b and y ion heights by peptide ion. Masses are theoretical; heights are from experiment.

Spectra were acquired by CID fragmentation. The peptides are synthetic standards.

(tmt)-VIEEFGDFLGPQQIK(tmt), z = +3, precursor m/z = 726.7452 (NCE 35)
[
(376.2757, 67) y1
(421.7685, 42) y5^2
(442.3227, 4) b2
(450.2792, 100) y6^2
(489.3598, 42) y2
(506.8213, 25) y7^2
(571.3653, 3) b3
(580.3555, 6) y8^2
(617.4184, 22) y3
(637.8690, 2) y9^2
(666.3797, 2) y10^2
(700.4079, 6) b4
(745.4769, 3) y4
(842.5297, 27) y5
(847.4763, 4) b5
(899.5512, 58) y6
(904.4977, 2) b6
(1012.6353, 5) y7
(1019.5247, 18) b7
(1166.5931, 18) b8
(1279.6771, 43) b9
(1336.6986, 24) b10
]

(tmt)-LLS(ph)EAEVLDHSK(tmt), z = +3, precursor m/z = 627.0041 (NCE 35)
[
(300.6870, 37) y3^2
(343.2543, 6) b1
(358.2004, 15) y4^2
(376.2757, 32) y1
(414.7425, 18) y5^2
(456.3383, 7) b2
(463.3078, 63) y2
(464.2767, 55) y6^2
(528.7980, 9) y7^2
(564.3165, 39) y8^2
(600.3667, 100) y3
(708.8523, 15) b10^2
(712.3370, 6) y10^2
(715.3936, 31) y4
(752.3793, 12) b4
(768.8790, 3) y11^2
(823.4164, 5) b5
(828.4777, 12) y5
(927.5461, 1) y6
(952.4590, 24) b6
(1051.5275, 10) b7
(1164.6115, 4) b8
(1279.6384, 9) b9
]

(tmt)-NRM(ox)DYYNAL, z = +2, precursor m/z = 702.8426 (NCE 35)
[
(381.6919, 20) b4^2
(544.7552, 10) b6^2
(601.7767, 70) b7^2
(637.2953, 100) b8^2
(643.3086, 20) y5
(762.3766, 40) b4
]

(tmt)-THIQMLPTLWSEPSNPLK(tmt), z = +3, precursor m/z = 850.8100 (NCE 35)
[
(293.7099, 3) y3^2
(355.2133, 6) b4^2
(376.2757, 13) y1
(420.7336, 10) b5^2
(442.7738, 22) y6^2
(468.2768, 2) b2
(477.2756, 12) b6^2
(489.3598, 4) y2
(507.2951, 2) y7^2
(525.8020, 1) b7^2
(550.8111, 2) y8^2
(576.3259, 6) b8^2
(581.3608, 3) b3
(586.4125, 47) y3
(632.8679, 18) b9^2
(643.8508, 4) y9^2
(700.4555, 10) y4
(709.4194, 2) b4
(725.9075, 29) b10^2
(769.4236, 22) b11^2
(787.4875, 6) y5
(799.4430, 18) y12^2
(833.9448, 96) b12^2
(840.4599, 3) b5
(882.4713, 3) b13^2
(884.5403, 100) y6
(925.9872, 3) b14^2
(953.5440, 31) b6
(983.0087, 39) b15^2
(1013.5829, 12) y7
(1031.5350, 1) b16^2
(1050.5968, 2) b7
(1088.0771, 9) b17^2
(1100.6149, 19) y8
(1151.6444, 2) b8
(1264.7285, 6) b9
(1286.6942, 9) y9
(1450.8079, 2) b10
(1597.8788, 1) y12
(1666.8824, 7) b12
]

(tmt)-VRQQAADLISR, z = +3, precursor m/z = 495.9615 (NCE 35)
[
(175.1190, 13) y1
(243.1735, 11) b2^2
(244.6632, 10) y4^2
(262.1510, 7) y2
(307.2028, 16) b3^2
(329.2386, 9) b1
(371.2321, 15) b4^2
(375.2350, 13) y3
(406.7506, 14) b5^2
(437.2431, 1) y8^2
(442.2692, 17) b6^2
(485.3397, 15) b2
(488.3191, 89) y4
(499.7827, 59) b7^2
(501.2724, 3) y9^2
(556.3247, 100) b8^2
(579.3229, 5) y10^2
(603.3461, 34) y5
(613.3983, 66) b3
(656.3828, 43) b10^2
(674.3832, 35) y6
(741.4569, 2) b4
(745.4203, 18) y7
(812.4940, 2) b5
(873.4789, 4) y8
(883.5311, 1) b6
(998.5580, 2) b7
(1001.5374, 4) y9
(1111.6421, 5) b8
]

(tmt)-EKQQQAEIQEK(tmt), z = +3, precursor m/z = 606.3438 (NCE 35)
[
(253.1628, 1) y2^2
(308.1868, 11) b3^2
(317.1921, 9) y3^2
(359.2128, 7) b1
(372.2161, 7) b4^2
(373.7341, 15) y4^2
(376.2757, 64) y1
(436.2454, 11) b5^2
(438.2554, 7) y5^2
(471.7639, 21) b6^2
(473.7740, 13) y6^2
(487.3078, 22) b2
(505.3183, 67) y2
(536.2852, 63) b7^2
(537.8033, 21) y7^2
(592.8273, 100) b8^2
(601.8326, 3) y8^2
(615.3663, 8) b3
(633.3769, 99) y3
(656.8566, 57) b9^2
(665.8618, 3) y9^2
(721.3779, 62) b10^2
(729.9093, 6) y10^2
(743.4249, 9) b4
(746.4610, 33) y4
(871.4835, 8) b5
(875.5035, 18) y5
(942.5206, 8) b6
(946.5406, 10) y6
(1071.5632, 8) b7
(1074.5992, 1) y7
(1184.6472, 4) b8
]

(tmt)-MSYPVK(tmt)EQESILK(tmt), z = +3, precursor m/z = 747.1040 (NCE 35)
[
(245.1835, 4) y2^2
(301.7256, 4) y3^2
(345.2416, 4) y4^2
(361.2107, 13) b1
(376.2757, 44) y1
(448.2427, 19) b2
(473.7922, 6) y6^2
(489.3598, 40) y2
(582.8462, 56) b6^2
(602.4438, 23) y3
(611.3060, 31) b3
(647.3675, 62) b7^2
(689.4759, 44) y4
(708.3588, 13) b4
(711.3968, 48) b8^2
(716.9424, 44) y8^2
(766.4766, 13) y9^2
(775.9181, 60) b9^2
(807.4272, 17) b5
(815.0030, 100) y10^2
(818.5185, 29) y5
(819.4341, 37) b10^2
(875.9761, 33) b11^2
(896.5347, 21) y11^2
(932.5182, 38) b12^2
(940.0507, 77) y12^2
(946.5771, 33) y6
(1075.6196, 15) y7
(1164.6852, 6) b6
(1432.8776, 4) y8
]